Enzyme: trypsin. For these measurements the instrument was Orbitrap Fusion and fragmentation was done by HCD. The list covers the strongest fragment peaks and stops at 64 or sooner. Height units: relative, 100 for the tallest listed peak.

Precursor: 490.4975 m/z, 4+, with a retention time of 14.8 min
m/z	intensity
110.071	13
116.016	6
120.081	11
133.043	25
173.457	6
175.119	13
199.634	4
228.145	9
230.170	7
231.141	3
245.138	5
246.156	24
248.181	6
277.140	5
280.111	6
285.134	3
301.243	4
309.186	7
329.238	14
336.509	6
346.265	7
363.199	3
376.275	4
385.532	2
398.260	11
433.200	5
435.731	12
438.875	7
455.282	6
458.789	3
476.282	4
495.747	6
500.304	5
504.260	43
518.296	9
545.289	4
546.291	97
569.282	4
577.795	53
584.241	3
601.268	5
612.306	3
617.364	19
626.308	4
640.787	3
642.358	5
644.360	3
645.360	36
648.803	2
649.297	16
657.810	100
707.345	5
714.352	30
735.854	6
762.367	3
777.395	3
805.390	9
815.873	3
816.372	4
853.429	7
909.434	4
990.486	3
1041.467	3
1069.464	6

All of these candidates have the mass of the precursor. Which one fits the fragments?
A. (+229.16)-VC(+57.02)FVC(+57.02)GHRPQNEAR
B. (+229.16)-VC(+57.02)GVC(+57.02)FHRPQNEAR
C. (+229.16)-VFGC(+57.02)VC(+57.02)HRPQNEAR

It's B: (+229.16)-VC(+57.02)GVC(+57.02)FHRPQNEAR. Matched b and y ions per candidate: 9 for A, 16 for B and 9 for C.

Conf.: confident, 99%
Ions assigned:
- 110.071: imm H
- 120.081: imm F
- 133.043: imm C(cam)
- 175.119: y1+
- 228.145: y2-H2O+
- 230.170: tag ion
- 246.156: y2+
- 285.134: internal FH
- 301.243: a1+
- 329.238: b1+
- 336.509: y8+++
- 385.532: y9+++
- 435.731: y7++
- 438.875: y10+++
- 495.747: y8-NH3++
- 504.260: y8++
- 518.296: a3+
- 546.291: b3+
- 569.282: y9-NH3++
- 577.795: y9++
- 601.268: internal C(+57.02)FHR
- 617.364: a4+
- 645.360: b4+
- 648.803: y10-H2O++
- 649.297: y10-NH3++
- 657.810: y10++
- 707.345: y11++
- 714.352: y6+
- 777.395: a5+
- 805.390: b5+
- 815.873: y13++
- 816.372: y13++ M+1
- 853.429: y7-NH3+
- 990.486: y8-NH3+